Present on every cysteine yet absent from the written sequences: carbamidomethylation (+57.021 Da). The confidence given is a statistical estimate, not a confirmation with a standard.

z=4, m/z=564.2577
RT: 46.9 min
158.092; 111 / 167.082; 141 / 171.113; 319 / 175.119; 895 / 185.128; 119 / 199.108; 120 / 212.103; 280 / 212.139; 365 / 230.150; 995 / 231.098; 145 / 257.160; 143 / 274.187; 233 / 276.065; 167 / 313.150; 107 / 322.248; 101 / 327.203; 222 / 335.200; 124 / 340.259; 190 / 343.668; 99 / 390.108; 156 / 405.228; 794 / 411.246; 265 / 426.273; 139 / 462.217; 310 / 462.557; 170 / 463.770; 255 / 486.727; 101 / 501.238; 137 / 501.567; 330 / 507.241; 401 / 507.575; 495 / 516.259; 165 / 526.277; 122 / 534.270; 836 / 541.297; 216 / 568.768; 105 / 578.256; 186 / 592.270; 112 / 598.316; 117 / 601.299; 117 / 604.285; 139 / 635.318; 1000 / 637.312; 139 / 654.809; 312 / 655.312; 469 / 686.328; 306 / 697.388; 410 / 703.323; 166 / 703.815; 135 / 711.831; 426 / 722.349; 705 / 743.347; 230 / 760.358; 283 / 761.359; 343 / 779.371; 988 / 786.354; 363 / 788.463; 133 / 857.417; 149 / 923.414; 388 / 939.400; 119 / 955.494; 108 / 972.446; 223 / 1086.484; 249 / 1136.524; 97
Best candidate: TKPTKVDGVCDNCGSTEMVR [90%]
Modifications: only the fixed ones
Molecular formula: C89H152N28O34S3
Monoisotopic mass: 2253.0188 Da
Explained intensity: 51%
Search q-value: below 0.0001
Protein match: Adenylate kinase (adk-1, Q5LW36)
Residues: 140-159
Organism: Ruegeria pomeroyi
What each peak is:
158.09  y1-NH3
175.12  y1
199.11  internal PT
212.14  b2-H2O
230.15  b2
231.10  internal TE
257.16  y2-NH3
274.19  y2
276.07  internal CD
327.20  b3
390.11  internal CDN
405.23  y3
426.27  internal PTKV
463.77  b9^2
516.26  y4-H2O
534.27  y4
541.30  internal PTKVD
598.32  internal PTKVDG
601.30  b11^2
635.32  y5
722.35  y6
761.36  y7-H2O
779.37  y7
939.40  y8
Probably mixed in: VAPNTANVHMEDVHR, charge 3, m/z 563.94; its peaks: b2 171.11, y3 411.25, y5 655.31, y6 786.35, y7 923.41, y9 1136.52

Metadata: Species in the dataset: Alteromonas macleodii and Ruegeria pomeroyi DSS-3. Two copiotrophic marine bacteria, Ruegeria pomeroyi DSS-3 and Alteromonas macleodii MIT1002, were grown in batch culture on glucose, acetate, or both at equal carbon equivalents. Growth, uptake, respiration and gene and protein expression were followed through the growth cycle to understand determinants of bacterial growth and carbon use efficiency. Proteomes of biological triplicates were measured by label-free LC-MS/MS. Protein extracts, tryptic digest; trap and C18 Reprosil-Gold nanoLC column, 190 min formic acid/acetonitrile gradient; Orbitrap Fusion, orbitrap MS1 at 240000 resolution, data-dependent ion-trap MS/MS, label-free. The sample: strain: DSS-3; material: cells; medium: glucose + acetate. The digesting enzyme was trypsin. Spectra were acquired on Orbitrap Fusion.